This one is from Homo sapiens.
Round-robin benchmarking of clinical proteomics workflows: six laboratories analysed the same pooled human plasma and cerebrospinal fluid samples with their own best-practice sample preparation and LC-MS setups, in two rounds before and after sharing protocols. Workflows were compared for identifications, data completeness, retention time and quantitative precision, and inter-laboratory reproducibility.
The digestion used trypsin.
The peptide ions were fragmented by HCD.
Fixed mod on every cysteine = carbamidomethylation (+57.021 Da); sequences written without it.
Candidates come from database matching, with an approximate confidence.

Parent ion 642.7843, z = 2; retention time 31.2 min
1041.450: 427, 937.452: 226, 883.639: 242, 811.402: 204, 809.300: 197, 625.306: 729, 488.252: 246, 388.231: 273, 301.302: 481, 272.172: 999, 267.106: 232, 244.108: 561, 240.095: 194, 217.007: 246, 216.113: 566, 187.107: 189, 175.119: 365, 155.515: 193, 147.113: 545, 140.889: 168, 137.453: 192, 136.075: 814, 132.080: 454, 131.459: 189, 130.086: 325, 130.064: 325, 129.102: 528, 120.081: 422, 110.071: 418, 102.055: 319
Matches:
- GWDDSVHSEPR (prob. 0.99)
Modified residues: none; Calculated monoisotopic mass: 1283.5531 Da; Intensity explained: 45%; Backbone bonds with an ion: 6 of 10; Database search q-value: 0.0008; Taxon: Homo sapiens; Precursor neutral mass: 1283.554 Da
Fragment ions: y1 (175.119) | y2 (272.172) | y4 (488.252) | y5 (625.306) | y7 (811.402) | y9 (1041.450) | b2 (244.108) | a2 (216.113) | internal-SV (187.107) | Imm-E (102.055) | Imm-H (110.071)